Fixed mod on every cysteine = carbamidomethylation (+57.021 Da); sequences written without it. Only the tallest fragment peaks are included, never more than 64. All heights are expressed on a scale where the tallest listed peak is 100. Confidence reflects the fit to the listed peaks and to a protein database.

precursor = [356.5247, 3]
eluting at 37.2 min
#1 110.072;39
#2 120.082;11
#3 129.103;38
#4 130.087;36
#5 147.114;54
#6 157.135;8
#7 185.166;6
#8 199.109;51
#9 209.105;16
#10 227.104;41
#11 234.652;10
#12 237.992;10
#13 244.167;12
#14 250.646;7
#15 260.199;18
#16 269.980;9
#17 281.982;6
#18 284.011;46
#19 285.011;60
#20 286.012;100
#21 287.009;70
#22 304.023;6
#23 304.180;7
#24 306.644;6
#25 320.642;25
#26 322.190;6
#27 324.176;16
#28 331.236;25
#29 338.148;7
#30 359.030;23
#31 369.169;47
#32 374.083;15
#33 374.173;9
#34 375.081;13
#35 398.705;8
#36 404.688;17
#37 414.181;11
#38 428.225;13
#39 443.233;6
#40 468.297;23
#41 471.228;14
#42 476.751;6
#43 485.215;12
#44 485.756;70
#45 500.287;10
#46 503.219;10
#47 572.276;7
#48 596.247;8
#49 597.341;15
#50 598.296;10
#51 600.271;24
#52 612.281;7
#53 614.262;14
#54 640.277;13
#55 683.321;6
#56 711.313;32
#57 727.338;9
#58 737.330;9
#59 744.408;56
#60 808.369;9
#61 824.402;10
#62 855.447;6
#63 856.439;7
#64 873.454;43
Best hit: PPEFEHAIK (high, 99%)
Mods: none
Chemical formula: C50H74N12O14
Theoretical neutral mass: 1066.5447 Da
Error: +7.0 ppm
Backbone bonds with an ion: 8 of 8
Source protein: T-complex protein 11-like protein 2 (TCP11L2, Q8N4U5)
Protein positions: 123-131
Observed mass: 1066.552 Da
Residues whose order the peaks leave open: none
Assignments:
#1 110.072;39 "immonium H"
#2 120.082;11 "immonium F"
#3 129.103;38 "y1-H2O"
#4 130.087;36 "y1-NH3"
#5 147.114;54 "y1"
#6 157.135;8 "?"
#7 185.166;6 "?"
#8 199.109;51 "int PE-CO"
#9 209.105;16 "int HA"
#10 227.104;41 "int PE"
#11 234.652;10 "y4^2"
#12 237.992;10 "?"
#13 244.167;12 "?"
#14 250.646;7 "?"
#15 260.199;18 "y2"
#16 269.980;9 "?"
#17 281.982;6 "?"
#18 284.011;46 "?"
#19 285.011;60 "?"
#20 286.012;100 "?"
#21 287.009;70 "?"
#22 304.023;6 "?"
#23 304.180;7 "?"
#24 306.644;6 "?"
#25 320.642;25 "?"
#26 322.190;6 "int HAI"
#27 324.176;16 "y8^3"
#28 331.236;25 "y3"
#29 338.148;7 "int EHA"
#30 359.030;23 "?"
#31 369.169;47 "b6^2"
#32 374.083;15 "?"
#33 374.173;9 "int PEF"
#34 375.081;13 "?"
#35 398.705;8 "?"
#36 404.688;17 "b7^2"
#37 414.181;11 "int FEH"
#38 428.225;13 "y7-H2O^2"
#39 443.233;6 "a4"
#40 468.297;23 "y4"
#41 471.228;14 "b4"
#42 476.751;6 "y8-H2O^2"
#43 485.215;12 "int FEHA"
#44 485.756;70 "y8^2"
#45 500.287;10 "?"
#46 503.219;10 "int PEFE"
#47 572.276;7 "a5"
#48 596.247;8 "?"
#49 597.341;15 "y5"
#50 598.296;10 "?"
#51 600.271;24 "b5"
#52 612.281;7 "?"
#53 614.262;14 "?"
#54 640.277;13 "int PEFEH"
#55 683.321;6 "?"
#56 711.313;32 "int PEFEHA"
#57 727.338;9 "?"
#58 737.330;9 "b6"
#59 744.408;56 "y6"
#60 808.369;9 "b7"
#61 824.402;10 "?"
#62 855.447;6 "y7-H2O"
#63 856.439;7 "?"
#64 873.454;43 "y7"

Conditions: Sample from Homo sapiens. The data were collected using HCD fragmentation.